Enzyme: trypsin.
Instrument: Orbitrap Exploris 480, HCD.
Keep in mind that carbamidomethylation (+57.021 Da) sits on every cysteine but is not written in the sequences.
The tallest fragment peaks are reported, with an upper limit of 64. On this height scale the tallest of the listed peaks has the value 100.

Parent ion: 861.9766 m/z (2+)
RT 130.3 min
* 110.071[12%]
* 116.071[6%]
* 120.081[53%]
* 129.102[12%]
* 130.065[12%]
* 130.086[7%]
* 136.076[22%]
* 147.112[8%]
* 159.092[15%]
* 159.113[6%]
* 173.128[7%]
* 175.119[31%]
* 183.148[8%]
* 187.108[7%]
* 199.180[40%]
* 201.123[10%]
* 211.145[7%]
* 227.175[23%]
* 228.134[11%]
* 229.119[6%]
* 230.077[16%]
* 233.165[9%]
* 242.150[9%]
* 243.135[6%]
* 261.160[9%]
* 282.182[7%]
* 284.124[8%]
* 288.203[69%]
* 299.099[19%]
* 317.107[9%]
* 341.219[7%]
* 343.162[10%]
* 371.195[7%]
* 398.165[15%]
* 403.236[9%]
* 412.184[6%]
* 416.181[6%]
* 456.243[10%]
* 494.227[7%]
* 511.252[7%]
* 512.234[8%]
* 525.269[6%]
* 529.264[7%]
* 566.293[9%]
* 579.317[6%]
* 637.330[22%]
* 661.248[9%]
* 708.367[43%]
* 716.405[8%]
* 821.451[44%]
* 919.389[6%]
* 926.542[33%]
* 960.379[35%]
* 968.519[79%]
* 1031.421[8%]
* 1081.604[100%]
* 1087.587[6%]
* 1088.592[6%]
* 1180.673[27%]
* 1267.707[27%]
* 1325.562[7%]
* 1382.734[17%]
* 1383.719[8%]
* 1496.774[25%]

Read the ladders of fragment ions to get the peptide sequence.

The precursor m/z of 861.9766 at charge 2+ translates to a neutral mass of 1721.939 Da.

y series from the C-terminal end, starting value H2O + H+ (19.018):
y1 175.119: +156.101 = R
y2 288.203: +113.084 = L/I
y4 566.293: +278.090 = a gap (could be D + Y, or F + M, or M + M(+15.99), in either order)
y5 637.330: +71.037 = A
y6 708.367: +71.037 = A
y7 821.451: +113.084 = L/I
y8 968.519: +147.068 = F
y9 1081.604: +113.085 = L/I
y10 1180.673: +99.069 = V
y11 1267.707: +87.034 = S
y12 1382.734: +115.027 = D
y13 1496.774: +114.040 = N
Beyond the last y ion, up to the whole peptide (MH+): 226.17 = possibly L/I + L/I

b ladder, starting at 1.007 for a proton, read from the N-terminus:
b2 227.175: +226.168 = possibly L/I + L/I
b3 341.219: +114.044 = N
b4 456.243: +115.024 = D

So far the sequence reads {226.168}NDSVLFLAA{278.090}LR, with masses in place of the unread parts. Read L as L or I.

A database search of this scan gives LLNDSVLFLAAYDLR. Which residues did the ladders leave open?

226.168: LL, 226.168 by calculation
278.090: YD, 278.090 by calculation
Calculated mass 1721.935 Da; observed 1721.939 Da.

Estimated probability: 99%
Peak identities:
175.119  y1
288.203  y2
566.293  y4
637.330  y5
708.367  y6
821.451  y7
968.519  y8
1081.604  y9
1180.673  y10
1267.707  y11
1382.734  y12
1496.774  y13
227.175  b2
341.219  b3
456.243  b4
525.269  b5-H2O
199.180  a2
159.113  int. SV-CO
187.108  int. SV
201.123  int. DL-CO
228.134  int. LN
229.119  int. DL
230.077  int. ND
233.165  int. LF-CO
261.160  int. LF
299.099  int. NDS-H2O
317.107  int. NDS
343.162  int. LND
403.236  int. FLAA
416.181  int. NDSV
120.081  immonium F
136.076  immonium Y